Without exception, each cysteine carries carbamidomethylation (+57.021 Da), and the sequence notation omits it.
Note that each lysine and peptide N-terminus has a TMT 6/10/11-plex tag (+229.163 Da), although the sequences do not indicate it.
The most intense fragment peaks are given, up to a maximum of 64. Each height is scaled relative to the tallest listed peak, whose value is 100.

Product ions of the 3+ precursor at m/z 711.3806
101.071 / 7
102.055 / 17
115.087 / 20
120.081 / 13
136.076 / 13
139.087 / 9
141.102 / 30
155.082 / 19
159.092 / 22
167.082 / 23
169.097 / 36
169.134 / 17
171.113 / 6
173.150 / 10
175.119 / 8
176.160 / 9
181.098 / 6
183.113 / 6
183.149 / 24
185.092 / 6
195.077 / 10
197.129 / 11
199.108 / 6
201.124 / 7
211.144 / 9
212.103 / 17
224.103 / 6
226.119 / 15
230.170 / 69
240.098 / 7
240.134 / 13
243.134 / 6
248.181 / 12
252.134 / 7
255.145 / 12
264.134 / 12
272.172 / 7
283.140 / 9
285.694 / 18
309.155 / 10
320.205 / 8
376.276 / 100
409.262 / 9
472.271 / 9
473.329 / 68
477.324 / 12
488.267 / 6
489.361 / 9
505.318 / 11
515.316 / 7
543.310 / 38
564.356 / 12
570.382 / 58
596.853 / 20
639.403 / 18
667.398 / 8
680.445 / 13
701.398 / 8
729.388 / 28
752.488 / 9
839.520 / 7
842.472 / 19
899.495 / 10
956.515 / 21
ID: GGAGAWLGGPAASLS[Phospho]PPK, probability 0.98
Modifications: phosphorylation on S15
Formula: C88[13C]8H153N22[15N]2O28P
Monoisotopic mass: 2131.1233 Da
Precursor error: -1.6 ppm
Share of listed intensity explained: 65%
Bond coverage: 9 of 17
Protein's organism: Homo sapiens
Measured neutral mass: 2131.120 Da
Order taken from the database: G1-G4, P10-S15
Peaks accounted for: [(141.102, "internal PA-CO"), (155.082, "internal GP"), (159.092, "Imm-W"), (169.097, "internal PA"), (171.113, "internal LG"), (183.113, "internal SL-H2O"), (201.124, "internal SL"), (212.103, "internal GGP"), (226.119, "internal GPA"), (230.170, "intact tag"), (240.134, "internal PAA"), (283.140, "internal GGPA"), (285.694, "y3++"), (320.205, "y4-H3PO4++"), (376.276, "y1+"), (472.271, "b4+"), (473.329, "y2+"), (515.316, "a5+"), (543.310, "b5+"), (570.382, "y3+"), (596.853, "y11-H3PO4++"), (639.403, "y4-H3PO4+"), (701.398, "a6+"), (729.388, "b6+"), (752.488, "y5-H3PO4+"), (839.520, "y6-H3PO4+"), (842.472, "b7+"), (899.495, "b8+"), (956.515, "b9+")]

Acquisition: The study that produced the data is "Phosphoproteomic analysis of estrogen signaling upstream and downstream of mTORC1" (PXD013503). The material is from Homo sapiens. The sample: strain: MCF-7; material: cells; mixed conditions: estrogen; estrogen plus rapamycin. Which instrument? Q Exactive.